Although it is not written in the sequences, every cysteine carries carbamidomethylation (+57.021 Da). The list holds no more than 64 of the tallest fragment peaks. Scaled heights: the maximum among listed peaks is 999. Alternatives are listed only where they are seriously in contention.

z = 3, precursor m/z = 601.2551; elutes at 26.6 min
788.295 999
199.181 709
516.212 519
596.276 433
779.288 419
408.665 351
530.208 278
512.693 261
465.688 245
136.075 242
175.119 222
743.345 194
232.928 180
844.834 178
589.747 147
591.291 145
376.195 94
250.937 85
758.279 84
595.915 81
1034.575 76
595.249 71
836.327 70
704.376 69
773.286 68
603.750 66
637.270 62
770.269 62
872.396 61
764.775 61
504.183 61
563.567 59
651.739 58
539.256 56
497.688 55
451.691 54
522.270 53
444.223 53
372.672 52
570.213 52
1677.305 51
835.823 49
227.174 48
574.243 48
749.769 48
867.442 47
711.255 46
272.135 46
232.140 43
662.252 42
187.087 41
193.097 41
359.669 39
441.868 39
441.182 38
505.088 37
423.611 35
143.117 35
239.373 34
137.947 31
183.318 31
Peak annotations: y_12++ at 788.295; a_2 at 199.181; y_5 at 596.276; y_12-H2O++ at 779.288; imm Y at 136.075; y_1 at 175.119; y_6 at 743.345; y_13++ at 844.834; y_3 at 376.195; p-H2O+++ at 595.249; y_13-NH3++ at 836.327; y_7 at 872.396; y_10++ at 651.739; y_4 at 539.256; y_9++ at 570.213; y_13-H2O++ at 835.823; b_2 at 227.174; y_2-NH3 at 272.135
Candidate peptides:
1. LISWYDNEFGYSNR and a calcium ion in place of two protons (+37.947 Da), position not fixed by the fragments | good, 90%
Protein match: Glyceraldehyde-3-phosphate dehydrogenase (GAPDH, P04406); Protein positions: 310-323; Taxon: Homo sapiens; Neutral mass: 1800.743 Da

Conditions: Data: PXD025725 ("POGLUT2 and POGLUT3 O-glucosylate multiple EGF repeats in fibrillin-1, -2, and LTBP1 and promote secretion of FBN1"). The material is from Homo sapiens. Experimental condition: strain: HEK293T; material: recombinant protein purified from conditioned medium; genotype: wild type; protein: FBN1 C-terminal fragment. Digestion: trypsin. Spectra from Q Exactive, fragmentation method HCD.